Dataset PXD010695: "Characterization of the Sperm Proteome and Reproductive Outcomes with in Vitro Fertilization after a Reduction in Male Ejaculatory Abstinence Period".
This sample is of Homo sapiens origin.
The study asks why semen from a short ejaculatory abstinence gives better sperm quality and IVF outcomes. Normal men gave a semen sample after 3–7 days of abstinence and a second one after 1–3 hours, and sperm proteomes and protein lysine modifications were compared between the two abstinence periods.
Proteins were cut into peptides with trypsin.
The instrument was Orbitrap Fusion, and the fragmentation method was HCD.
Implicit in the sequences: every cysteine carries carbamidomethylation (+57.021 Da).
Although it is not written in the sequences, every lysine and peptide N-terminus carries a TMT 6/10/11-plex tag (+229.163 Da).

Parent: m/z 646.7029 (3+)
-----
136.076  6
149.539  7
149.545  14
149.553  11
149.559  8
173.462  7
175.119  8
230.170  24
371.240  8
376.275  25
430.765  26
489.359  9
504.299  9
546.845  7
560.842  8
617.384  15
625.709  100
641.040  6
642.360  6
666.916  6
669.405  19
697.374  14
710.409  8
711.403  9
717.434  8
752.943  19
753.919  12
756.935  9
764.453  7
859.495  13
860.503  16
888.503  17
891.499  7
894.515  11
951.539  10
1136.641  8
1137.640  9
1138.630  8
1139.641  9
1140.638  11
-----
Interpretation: YPVGIEVGPQPQGVLR 0.90
Formula: C86[13C]4H145N22[15N]O24
Calculated monoisotopic mass: 1937.0937 Da
Precursor mass error: -3.5 ppm
Share of listed intensity explained: 21%
Backbone bonds with an ion: 5 of 15
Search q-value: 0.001
Protein match: Aspartoacylase (ASPA, P45381)
Residues: 173-188
Order not shown by the fragments: Y1-E6, P9-Q10, P11-L15
Explained peaks: 175.12 [y1], 669.41 [y6], 894.52 [y8], 951.54 [y9], 888.50 [b6], 860.50 [a6], 136.08 [imm. Y], 230.17 [whole tag]